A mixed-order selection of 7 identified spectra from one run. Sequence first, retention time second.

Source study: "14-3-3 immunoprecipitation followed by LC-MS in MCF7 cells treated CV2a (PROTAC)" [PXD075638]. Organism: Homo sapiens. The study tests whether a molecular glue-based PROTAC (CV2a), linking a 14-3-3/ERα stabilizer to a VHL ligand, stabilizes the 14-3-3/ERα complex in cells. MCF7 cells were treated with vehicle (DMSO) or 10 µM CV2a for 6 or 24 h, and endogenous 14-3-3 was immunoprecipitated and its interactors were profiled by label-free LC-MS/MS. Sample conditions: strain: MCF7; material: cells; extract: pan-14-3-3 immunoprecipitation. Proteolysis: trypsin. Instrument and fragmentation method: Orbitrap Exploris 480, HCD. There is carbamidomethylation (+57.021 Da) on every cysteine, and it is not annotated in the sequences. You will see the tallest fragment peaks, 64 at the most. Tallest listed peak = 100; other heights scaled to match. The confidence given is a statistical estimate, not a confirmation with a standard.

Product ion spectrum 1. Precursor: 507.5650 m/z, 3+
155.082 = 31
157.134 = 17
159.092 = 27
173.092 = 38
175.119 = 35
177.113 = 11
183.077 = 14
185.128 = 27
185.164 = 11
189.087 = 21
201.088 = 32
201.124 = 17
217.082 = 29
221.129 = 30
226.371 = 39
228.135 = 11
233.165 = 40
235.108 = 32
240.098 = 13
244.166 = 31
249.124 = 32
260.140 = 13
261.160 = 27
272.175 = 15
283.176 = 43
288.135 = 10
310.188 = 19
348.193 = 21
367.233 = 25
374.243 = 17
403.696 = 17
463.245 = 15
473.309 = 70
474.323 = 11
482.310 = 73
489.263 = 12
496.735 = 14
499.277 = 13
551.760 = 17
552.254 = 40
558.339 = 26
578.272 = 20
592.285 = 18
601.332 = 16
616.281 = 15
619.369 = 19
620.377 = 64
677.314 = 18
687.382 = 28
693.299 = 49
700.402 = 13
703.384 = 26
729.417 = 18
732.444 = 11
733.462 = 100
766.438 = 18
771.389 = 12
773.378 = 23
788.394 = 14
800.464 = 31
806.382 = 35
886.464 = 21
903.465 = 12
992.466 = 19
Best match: EAAEQWLDDCKR
Confidence in the match: 0.99
Ion assignments: 693.299 [y5] | 552.254 [y8-NH3(2+)] | 173.092 [a2] | 175.119 [y1] | 806.382 [y6] | 201.088 [b2] | 159.092 [Imm-W] | 578.272 [y4] | 992.466 [y7] | 551.760 [y8-H2O(2+)] | 403.696 [y6(2+)] | 463.245 [y3] | 616.281 [y9-H2O(2+)] | 496.735 [y7(2+)] | 183.077 [b2-H2O]
Elution time: 33.3 minutes

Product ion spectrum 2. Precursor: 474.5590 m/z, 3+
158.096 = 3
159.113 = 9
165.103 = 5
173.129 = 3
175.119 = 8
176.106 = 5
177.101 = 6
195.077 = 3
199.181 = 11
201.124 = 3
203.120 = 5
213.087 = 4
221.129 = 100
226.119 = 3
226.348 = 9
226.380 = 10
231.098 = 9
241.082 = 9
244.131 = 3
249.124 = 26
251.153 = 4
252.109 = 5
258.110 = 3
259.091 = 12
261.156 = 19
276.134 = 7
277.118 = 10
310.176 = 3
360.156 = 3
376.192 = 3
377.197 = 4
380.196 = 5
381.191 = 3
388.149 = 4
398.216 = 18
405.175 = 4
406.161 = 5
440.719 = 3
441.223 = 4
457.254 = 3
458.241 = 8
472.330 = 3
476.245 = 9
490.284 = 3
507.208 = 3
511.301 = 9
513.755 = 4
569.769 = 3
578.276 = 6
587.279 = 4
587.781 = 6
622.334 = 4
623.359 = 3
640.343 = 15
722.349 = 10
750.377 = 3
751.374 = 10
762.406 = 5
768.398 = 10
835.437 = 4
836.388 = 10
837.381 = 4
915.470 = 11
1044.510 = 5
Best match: TFEEFQELHNK
Confidence in the match: 0.90
Ion assignments: 221.129 [a2] | 249.124 [b2] | 261.156 [y2] | 398.216 [y3] | 640.343 [y5] | 259.091 [int. EE] | 915.470 [y7] | 751.374 [y6-NH3] | 768.398 [y6] | 277.118 [int. FE] | 511.301 [y4] | 231.098 [int. EE-CO] | 241.082 [int. EE-H2O] | 458.241 [y7(2+)] | 276.134 [int. FQ] | 578.276 [y9-H2O(2+)] | 587.781 [y9(2+) isotope] | 406.161 [int. FEE] | 380.196 [int. ELH] | 1044.510 [y8] | 252.109 [int. HN] | 622.334 [y5-H2O] | 251.153 [int. LH] | 587.279 [y9(2+)] | 388.149 [int. FEE-H2O] | 513.755 [y8-H2O(2+)] | 405.175 [int. EFQ] | 258.110 [int. QE] | 381.191 [y3-NH3] | 376.192 [y6-NH3(2+)] | 360.156 [b3-H2O] | 244.131 [y2-NH3] | 507.208 [b4]
Elution time: 33.8 minutes

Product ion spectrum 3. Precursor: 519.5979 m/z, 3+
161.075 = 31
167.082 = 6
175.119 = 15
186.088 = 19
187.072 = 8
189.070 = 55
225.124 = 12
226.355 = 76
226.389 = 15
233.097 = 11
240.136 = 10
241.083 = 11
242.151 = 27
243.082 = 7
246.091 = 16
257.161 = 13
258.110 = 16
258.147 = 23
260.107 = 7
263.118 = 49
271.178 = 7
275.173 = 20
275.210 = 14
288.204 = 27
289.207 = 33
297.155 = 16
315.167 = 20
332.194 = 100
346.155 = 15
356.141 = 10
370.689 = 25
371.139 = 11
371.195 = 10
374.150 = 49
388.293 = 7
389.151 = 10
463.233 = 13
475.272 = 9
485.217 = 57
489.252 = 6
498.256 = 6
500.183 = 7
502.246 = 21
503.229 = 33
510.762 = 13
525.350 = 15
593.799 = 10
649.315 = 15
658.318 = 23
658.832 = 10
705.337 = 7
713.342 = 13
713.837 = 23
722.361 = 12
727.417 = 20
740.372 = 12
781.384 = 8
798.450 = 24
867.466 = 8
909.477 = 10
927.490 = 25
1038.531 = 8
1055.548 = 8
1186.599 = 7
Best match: IQEMQEASDHLKK
Confidence in the match: 0.99
Ion assignments: 242.151 [b2] | 927.490 [y8] | 798.450 [y7] | 713.837 [y12-NH3(2+)] | 658.318 [y11(2+)] | 727.417 [y6] | 525.350 [y4] | 649.315 [y11-H2O(2+)] | 275.210 [y2] | 713.342 [y12-H2O(2+)] | 225.124 [b2-NH3] | 722.361 [y12(2+)] | 371.139 [int. QEM-H2O] | 909.477 [y8-H2O] | 371.195 [b3] | 593.799 [y10(2+)] | 389.151 [int. QEM] | 1038.531 [y9-NH3] | 1055.548 [y9] | 1186.599 [y10] | 388.293 [y3]
Elution time: 16.0 minutes

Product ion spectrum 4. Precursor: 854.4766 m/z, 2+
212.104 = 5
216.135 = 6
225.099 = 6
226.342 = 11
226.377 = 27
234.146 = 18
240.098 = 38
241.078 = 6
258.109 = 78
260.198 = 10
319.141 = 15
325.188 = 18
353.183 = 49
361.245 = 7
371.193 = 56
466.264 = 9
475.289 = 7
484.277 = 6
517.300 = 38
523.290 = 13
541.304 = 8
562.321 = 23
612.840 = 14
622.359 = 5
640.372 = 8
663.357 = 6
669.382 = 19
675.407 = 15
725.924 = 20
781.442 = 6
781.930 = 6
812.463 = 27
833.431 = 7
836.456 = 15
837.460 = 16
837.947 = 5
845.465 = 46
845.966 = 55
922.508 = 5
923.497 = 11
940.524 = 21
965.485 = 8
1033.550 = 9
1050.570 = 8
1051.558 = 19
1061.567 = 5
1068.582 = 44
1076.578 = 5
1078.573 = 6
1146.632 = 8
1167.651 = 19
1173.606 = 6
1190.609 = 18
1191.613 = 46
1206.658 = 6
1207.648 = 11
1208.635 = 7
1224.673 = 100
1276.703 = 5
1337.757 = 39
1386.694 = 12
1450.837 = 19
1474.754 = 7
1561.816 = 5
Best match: EQLLGVQQHLSNTLK
Confidence in the match: 0.99
Ion assignments: 1224.673 [y11] | 258.109 [b2] | 371.193 [b3] | 845.966 [precursor-NH3(2+)] | 353.183 [b3-H2O] | 845.465 [precursor-H2O(2+)] | 1068.582 [y9] | 1337.757 [y12] | 240.098 [b2-H2O] | 812.463 [y7] | 562.321 [y5] | 940.524 [y8] | 725.924 [y13(2+)] | 669.382 [y12(2+)] | 1450.837 [y13] | 1051.558 [y9-NH3] | 1167.651 [y10] | 675.407 [y6] | 612.840 [y11(2+)] | 523.290 [b5-H2O] | 1207.648 [y11-NH3] | 923.497 [y8-NH3] | 260.198 [y2] | 1033.550 [b9] | 466.264 [b4-H2O] | 640.372 [b6] | 1050.570 [y9-H2O] | 1146.632 [b10] | 541.304 [b5] | 361.245 [y3] | 475.289 [y4] | 781.442 [y14-NH3(2+)] | 484.277 [b4] | 1206.658 [y11-H2O] | 922.508 [y8-H2O] | 622.359 [b6-H2O]
Elution time: 41.2 minutes

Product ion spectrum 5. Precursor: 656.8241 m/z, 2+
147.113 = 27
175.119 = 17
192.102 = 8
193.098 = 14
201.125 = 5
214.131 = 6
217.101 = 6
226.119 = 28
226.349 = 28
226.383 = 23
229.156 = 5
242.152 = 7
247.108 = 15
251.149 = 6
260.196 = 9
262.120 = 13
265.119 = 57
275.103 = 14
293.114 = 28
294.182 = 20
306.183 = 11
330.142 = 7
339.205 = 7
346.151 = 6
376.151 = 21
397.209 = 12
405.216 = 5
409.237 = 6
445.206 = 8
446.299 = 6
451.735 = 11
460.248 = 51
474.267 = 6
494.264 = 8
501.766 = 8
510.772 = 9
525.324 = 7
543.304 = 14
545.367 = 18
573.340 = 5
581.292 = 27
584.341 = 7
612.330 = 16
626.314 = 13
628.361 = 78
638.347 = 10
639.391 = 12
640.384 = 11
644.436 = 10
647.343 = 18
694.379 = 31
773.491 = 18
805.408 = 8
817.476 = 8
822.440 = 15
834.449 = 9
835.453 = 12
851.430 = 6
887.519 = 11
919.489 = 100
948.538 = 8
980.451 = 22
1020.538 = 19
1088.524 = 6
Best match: EYTPQLSAEFK
Confidence in the match: 0.99
Ion assignments: 919.489 [y8] | 265.119 [a2] | 460.248 [y8(2+)] | 694.379 [y6] | 226.119 [int. PQ] | 293.114 [b2] | 147.113 [y1] | 581.292 [y5] | 376.151 [b3-H2O] | 294.182 [y2] | 1020.538 [y9] | 822.440 [y7] | 275.103 [b2-H2O] | 626.314 [int. PQLSAE] | 451.735 [y8-NH3(2+)] | 510.772 [y9(2+)] | 494.264 [y4] | 501.766 [y9-H2O(2+)] | 805.408 [y7-NH3] | 339.205 [int. PQL] | 242.152 [int. QL] | 405.216 [y3-H2O] | 201.125 [int. LS]
Elution time: 45.7 minutes

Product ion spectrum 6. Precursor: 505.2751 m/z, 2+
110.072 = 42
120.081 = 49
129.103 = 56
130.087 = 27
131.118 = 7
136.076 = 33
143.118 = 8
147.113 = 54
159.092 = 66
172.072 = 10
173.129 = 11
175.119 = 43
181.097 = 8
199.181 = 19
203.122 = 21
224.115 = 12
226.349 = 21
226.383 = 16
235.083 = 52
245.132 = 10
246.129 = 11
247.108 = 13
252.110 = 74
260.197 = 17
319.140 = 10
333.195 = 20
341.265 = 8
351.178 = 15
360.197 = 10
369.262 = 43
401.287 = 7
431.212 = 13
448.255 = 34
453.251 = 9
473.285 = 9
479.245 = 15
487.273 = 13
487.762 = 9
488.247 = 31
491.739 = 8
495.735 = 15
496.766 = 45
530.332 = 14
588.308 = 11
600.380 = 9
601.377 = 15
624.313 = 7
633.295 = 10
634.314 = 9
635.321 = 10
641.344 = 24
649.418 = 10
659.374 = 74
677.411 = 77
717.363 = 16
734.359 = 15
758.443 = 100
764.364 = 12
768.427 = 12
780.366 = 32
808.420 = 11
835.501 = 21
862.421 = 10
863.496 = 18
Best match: NHVEELLR
Confidence in the match: 0.99
Ion assignments: 758.443 [y6] | 659.374 [y5] | 252.110 [b2] | 235.083 [b2-NH3] | 496.766 [precursor-NH3(2+)] | 175.119 [y1] | 110.072 [Imm-H] | 448.255 [y7(2+)] | 351.178 [b3] | 530.332 [y4] | 224.115 [a2] | 401.287 [y3]
Probably mixed in: RVLPPNWK, charge 2, m/z 505.30; its peaks: 147.113 [y1] | 333.195 [y2] | 369.262 [b3] | 641.344 [y5] | 677.411 [b6] | 863.496 [b7]
Elution time: 22.6 minutes

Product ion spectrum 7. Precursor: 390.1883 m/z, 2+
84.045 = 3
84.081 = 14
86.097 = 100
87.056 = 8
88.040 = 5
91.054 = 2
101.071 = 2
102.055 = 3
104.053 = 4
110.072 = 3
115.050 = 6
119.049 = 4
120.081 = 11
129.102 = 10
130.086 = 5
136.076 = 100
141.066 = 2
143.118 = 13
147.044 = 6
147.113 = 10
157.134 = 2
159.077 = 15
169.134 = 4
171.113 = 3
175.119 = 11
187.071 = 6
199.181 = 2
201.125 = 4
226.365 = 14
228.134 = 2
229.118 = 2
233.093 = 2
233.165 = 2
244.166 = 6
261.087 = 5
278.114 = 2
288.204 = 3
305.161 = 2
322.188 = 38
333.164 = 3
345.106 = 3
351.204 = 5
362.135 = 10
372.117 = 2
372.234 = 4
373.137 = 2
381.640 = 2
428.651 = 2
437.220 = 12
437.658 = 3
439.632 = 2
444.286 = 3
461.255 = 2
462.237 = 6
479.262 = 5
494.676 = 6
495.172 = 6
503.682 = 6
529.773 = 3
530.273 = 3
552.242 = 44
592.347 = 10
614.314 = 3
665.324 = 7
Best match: GGLDDFR
Confidence in the match: 0.98
Ion assignments: 86.097 [Imm-L/I] | 552.242 [y4] | 322.188 [y2] | 143.118 [int. GL-CO] | 175.119 [y1] | 120.081 [Imm-F] | 87.056 [a2] | 665.324 [y5] | 115.050 [b2] | 88.040 [Imm-D] | 201.125 [int. LD-CO] | 171.113 [int. GL] | 333.164 [y5(2+)] | 228.134 [b3] | 229.118 [int. LD] | 305.161 [y2-NH3]
Elution time: 31.6 minutes